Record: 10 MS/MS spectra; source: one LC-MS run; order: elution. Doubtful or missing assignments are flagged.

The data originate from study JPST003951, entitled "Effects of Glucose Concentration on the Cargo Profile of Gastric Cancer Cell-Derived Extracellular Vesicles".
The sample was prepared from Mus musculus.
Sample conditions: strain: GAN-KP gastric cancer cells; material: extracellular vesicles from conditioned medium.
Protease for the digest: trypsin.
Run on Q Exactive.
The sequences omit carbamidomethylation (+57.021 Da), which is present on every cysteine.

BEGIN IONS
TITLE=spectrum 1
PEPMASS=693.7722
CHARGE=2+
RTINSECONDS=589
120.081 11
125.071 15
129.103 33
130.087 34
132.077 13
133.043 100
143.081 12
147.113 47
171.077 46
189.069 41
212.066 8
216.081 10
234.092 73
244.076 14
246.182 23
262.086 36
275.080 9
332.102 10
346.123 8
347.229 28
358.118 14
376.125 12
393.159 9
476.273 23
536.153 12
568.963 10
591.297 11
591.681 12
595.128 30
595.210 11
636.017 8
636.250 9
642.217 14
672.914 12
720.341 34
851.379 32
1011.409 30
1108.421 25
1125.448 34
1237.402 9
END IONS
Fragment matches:
147.113	y1+ +K
246.182	y2+ +V
347.229	y3+ +T
476.273	y4+ +E
591.297	y5+ +D
720.341	y6+ +E
851.379	y7+ +M
1011.409	y8+ +C
1125.448	y9+ +N
262.086	b2+ +CT
376.125	b3+ +N
536.153	b4+ +C
129.103	y1-H2O+
130.087	y1-NH3+
1108.421	y9-NH3+
244.076	b2-H2O+
358.118	b3-H2O+
133.043	a1+
234.092	a2+
275.080	internal NC
346.123	internal DET
Proposed peptide: CTNCMEDETVK (confident)

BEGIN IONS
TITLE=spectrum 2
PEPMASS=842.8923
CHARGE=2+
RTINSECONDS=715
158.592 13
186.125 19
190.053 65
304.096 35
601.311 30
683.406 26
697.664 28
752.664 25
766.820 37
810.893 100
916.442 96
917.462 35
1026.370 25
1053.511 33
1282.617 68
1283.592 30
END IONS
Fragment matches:
601.311	y5+
916.442	y8+ +SEV
1053.511	y9+ +H
1282.617	y12+ +GTA
190.053	b1+ +[Acetyl]-M[Oxidation]
304.096	b2+ +N
810.893	precursor-CH4SO++
Proposed peptide: [Acetyl]-M[Oxidation]NVGTAHSEVNPNTR (probable)

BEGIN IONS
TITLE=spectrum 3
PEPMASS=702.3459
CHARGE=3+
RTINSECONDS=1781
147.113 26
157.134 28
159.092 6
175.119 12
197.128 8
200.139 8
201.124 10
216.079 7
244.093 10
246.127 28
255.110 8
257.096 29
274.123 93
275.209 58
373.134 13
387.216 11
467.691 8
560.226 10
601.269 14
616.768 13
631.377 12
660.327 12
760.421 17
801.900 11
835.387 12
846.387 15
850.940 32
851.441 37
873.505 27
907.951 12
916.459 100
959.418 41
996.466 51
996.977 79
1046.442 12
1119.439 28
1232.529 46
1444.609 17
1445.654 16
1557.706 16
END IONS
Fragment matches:
147.113	y1+ +K
275.209	y2+ +K
631.377	y5+ +ENI
760.421	y6+ +E
873.505	y7+ +L
850.940	y14++
916.459	y15++ +M
996.466	y16++ +C
274.123	b2+ +LC
660.327	b5+ +MVR
1232.529	b10+
616.768	b10++
907.951	y15-NH3++
246.127	a2+
244.093	internal EN
373.134	internal EEN
387.216	internal MVR
851.441	y14++ isotope
Proposed peptide: LCMVRPCEADLEENIKK (confident)

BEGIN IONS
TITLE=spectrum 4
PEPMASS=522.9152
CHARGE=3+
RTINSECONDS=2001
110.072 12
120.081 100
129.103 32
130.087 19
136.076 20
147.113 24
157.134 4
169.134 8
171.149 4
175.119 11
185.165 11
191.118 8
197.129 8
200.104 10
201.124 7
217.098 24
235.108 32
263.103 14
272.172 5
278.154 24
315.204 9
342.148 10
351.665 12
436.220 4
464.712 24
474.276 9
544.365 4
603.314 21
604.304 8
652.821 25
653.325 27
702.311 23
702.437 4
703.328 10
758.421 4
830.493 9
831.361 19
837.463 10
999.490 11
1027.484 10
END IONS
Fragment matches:
147.113	y1+ +K
278.154	y2+ +M
474.276	y4+ +PV
603.314	y5+ +E
652.821	y11++
263.103	b2+ +FD
129.103	y1-H2O+
130.087	y1-NH3+
342.148	b3-H2O+
235.108	a2+
169.134	internal PV-CO
197.129	internal PV
120.081	immonium F
653.325	y11++ isotope
Proposed peptide: FDPDRFADEPVMK (confident)

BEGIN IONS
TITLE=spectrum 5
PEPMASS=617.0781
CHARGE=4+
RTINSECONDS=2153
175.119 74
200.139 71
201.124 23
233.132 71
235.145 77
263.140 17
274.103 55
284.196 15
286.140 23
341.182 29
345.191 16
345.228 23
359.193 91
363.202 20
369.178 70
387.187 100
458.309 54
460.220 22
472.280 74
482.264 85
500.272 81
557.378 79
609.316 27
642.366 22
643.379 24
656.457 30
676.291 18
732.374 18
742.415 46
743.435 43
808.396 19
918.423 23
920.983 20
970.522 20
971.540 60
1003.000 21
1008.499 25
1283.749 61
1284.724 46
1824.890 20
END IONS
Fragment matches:
175.119	y1+ +R
345.228	y3+ +IG
458.309	y4+ +L
557.378	y5+ +V
656.457	y6+ +V
1283.749	y12+
642.366	y12++
920.983	y17++
200.139	b2+ +AK
363.202	b3+ +Y
345.191	b3-H2O+
274.103	internal DSA
284.196	internal LIG
Proposed peptide: AKYVYDSAFHPDTGEKVVLIGR (probable)

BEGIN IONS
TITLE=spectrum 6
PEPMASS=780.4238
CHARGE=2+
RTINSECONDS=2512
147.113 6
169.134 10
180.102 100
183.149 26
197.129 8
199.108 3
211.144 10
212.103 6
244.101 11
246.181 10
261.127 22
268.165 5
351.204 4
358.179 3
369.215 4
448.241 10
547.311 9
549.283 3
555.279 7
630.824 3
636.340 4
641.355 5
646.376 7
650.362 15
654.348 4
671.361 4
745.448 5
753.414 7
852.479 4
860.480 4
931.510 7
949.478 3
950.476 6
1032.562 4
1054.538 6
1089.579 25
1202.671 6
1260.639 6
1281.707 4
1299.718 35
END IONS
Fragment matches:
147.113	y1+ +K
246.181	y2+ +V
448.241	y4+ +SD
547.311	y5+ +V
646.376	y6+ +V
745.448	y7+ +V
860.480	y8+ +D
931.510	y9+ +A
1032.562	y10+ +T
1089.579	y11+ +G
1202.671	y12+ +L
1299.718	y13+ +P
650.362	y13++
261.127	b2+ +LM[Oxidation]
358.179	b3+ +P
1281.707	y13-H2O+
641.355	y13-H2O++
197.129	b2-CH4SO+
183.149	internal PL-CO
211.144	internal PL
268.165	internal PLG
369.215	internal PLGT
555.279	internal PLGTAD
Proposed peptide: LM[Oxidation]PLGTADVVVSDVK (confident)

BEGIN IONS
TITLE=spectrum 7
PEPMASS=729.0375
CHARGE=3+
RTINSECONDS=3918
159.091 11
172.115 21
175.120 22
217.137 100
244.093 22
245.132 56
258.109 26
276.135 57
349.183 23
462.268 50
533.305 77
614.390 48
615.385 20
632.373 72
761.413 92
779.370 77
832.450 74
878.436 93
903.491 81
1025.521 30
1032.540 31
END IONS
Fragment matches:
175.120	y1+ +R
349.183	y3+ +SS
462.268	y4+ +L
533.305	y5+ +A
632.373	y6+ +V
761.413	y7+ +E
832.450	y8+ +A
903.491	y9+ +A
1032.540	y10+ +E
779.370	b7+
878.436	b8+ +V
258.109	internal QE
276.135	internal FQ
Proposed peptide: LHDNVEAVFQEAAEVALSSR (confident)

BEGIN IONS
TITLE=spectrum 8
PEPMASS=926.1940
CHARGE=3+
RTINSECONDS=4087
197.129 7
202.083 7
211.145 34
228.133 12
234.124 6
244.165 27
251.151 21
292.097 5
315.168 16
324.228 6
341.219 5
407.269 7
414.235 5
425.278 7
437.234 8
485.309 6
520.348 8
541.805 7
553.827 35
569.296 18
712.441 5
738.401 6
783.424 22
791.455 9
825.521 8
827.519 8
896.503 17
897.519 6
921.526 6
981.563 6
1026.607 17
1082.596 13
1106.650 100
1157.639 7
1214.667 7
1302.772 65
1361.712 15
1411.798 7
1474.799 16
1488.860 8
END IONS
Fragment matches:
569.296	y5+
783.424	y7+ +TI
896.503	y8+ +L
1106.650	y10+ +PL
553.827	y10++
1302.772	y12+ +PV
485.309	b5+
712.441	b7+ +LN
825.521	b8+ +I
1157.639	b12+
1214.667	b13+ +G
1361.712	b14+ +M[Oxidation]
1474.799	b15+ +L
981.563	b10-H2O+
197.129	internal PV
211.145	internal LP
228.133	internal LN
292.097	internal SGM[Oxidation]
315.168	internal NIS
324.228	internal PLL
341.219	internal ILN
407.269	internal LPVP
425.278	internal PLLT
520.348	internal PVPLL
Proposed peptide: SKGVILNISSASGM[Oxidation]LPVPLLTIYSATK (probable)

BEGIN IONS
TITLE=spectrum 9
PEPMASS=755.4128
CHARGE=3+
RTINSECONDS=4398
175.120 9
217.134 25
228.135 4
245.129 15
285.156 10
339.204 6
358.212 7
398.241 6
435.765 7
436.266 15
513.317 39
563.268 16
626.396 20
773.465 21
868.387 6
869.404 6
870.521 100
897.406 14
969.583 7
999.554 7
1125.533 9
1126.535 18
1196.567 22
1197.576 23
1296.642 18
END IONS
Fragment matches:
175.120	y1+ +R
513.317	y4+ +PLQ
626.396	y5+ +L
773.465	y6+ +F
870.521	y7+ +P
435.765	y7++
969.583	y8+ +V
897.406	b8+
1125.533	b10+ +LD
563.268	b10++
1196.567	b11+ +A
217.134	internal PF-CO
245.129	internal PF
339.204	internal PLQ
358.212	internal PFL
1197.576	b11+ isotope
Proposed peptide: SGIMEEHLLDAVVPFLPLQR (probable)

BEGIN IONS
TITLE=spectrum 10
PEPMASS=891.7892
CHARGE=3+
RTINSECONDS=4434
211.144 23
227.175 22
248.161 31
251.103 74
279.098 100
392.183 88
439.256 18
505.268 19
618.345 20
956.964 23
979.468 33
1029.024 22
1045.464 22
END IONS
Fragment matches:
248.161	y2+ +TK
279.098	b2+ +DY
392.183	b3+ +L
505.268	b4+ +L
618.345	b5+ +L
251.103	a2+
227.175	internal LL
Proposed peptide: DYLLLVMEATDDGRLLEYDTVTK (possible)